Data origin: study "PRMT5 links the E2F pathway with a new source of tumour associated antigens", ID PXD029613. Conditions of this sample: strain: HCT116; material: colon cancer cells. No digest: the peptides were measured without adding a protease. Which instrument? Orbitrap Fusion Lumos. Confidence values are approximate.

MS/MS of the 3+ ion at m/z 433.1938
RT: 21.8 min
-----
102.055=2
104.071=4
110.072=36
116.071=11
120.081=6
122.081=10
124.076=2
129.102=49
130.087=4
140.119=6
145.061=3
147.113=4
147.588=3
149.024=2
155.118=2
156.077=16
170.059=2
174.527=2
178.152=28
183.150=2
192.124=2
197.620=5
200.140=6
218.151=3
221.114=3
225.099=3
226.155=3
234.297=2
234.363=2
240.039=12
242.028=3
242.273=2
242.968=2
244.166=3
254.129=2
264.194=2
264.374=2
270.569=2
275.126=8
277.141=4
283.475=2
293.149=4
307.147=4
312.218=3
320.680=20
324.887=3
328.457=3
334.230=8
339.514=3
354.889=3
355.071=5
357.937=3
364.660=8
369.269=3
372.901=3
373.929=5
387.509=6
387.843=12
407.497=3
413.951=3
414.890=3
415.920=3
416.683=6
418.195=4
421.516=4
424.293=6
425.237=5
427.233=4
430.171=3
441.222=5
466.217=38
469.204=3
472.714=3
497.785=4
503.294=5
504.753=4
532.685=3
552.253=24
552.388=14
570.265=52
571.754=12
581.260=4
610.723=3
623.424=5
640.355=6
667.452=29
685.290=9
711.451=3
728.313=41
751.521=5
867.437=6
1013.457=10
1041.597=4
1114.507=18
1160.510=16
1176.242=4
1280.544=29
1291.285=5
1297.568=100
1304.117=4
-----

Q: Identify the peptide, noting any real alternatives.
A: HRGDFDEREH (secure)

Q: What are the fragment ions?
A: 1297.568 precursor; 570.265 y(4); 728.313 b(6); 466.217 b(4); 110.072 imm H; 552.253 y(4)-H2O; 1160.510 y(9); 156.077 y(1); 571.754 b(9)^2+; 1013.457 b(8); 685.290 y(5); 364.660 b(6)^2+; 120.081 imm F; 416.683 y(6)^2+; 387.509 y(9)^3+; 441.222 y(3); 307.147 b(5)^2+; 277.141 b(2)-NH3; 147.588 b(2)^2+; 221.114 y(3)^2+; 225.099 b(4)-NH3^2+; 102.055 imm E